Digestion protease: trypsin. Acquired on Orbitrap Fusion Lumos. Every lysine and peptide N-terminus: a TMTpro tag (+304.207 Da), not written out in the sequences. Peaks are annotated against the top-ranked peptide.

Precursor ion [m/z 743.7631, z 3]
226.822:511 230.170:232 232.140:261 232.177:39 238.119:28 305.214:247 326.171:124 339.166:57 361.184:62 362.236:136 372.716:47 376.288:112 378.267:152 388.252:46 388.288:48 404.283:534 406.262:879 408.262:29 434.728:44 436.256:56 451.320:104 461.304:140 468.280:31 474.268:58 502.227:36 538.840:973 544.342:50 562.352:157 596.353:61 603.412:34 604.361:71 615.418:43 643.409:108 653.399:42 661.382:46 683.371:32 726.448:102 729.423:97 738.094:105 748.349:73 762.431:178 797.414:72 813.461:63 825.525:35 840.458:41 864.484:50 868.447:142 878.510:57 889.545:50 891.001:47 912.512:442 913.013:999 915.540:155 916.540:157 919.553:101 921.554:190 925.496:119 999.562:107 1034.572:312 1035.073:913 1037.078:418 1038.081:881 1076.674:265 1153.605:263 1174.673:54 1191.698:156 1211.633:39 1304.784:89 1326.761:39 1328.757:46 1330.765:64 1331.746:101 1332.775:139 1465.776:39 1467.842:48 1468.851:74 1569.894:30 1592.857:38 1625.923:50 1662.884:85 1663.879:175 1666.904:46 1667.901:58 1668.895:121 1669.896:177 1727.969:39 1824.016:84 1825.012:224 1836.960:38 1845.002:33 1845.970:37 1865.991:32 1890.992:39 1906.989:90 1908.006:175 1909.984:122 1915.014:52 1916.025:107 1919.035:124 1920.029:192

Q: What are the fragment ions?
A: 232.14 -> y2, 305.21 -> whole tag, 361.18 -> y3, 378.27 -> a1, 406.26 -> b1, 474.27 -> y4, 538.84 -> y7++, 596.35 -> y8++, 603.41 -> int(GIK), 604.36 -> b3, 661.38 -> b4, 738.09 -> prec-NH3+++, 762.43 -> b5, 813.46 -> y12++, 878.51 -> b11++, 889.55 -> y5-NH3, 912.51 -> y14++, 925.50 -> b6, 1076.67 -> y7, 1153.61 -> b8, 1174.67 -> y8-NH3, 1191.70 -> y8, 1304.78 -> y9, 1467.84 -> y10, 1468.85 -> y10 M+1, 1625.92 -> y12, 1824.02 -> y14

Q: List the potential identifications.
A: TPTGTYIDGIKLEGR (confidence 99%)

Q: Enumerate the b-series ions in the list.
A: b1, b3, b4, b5, b6, b8 and b11.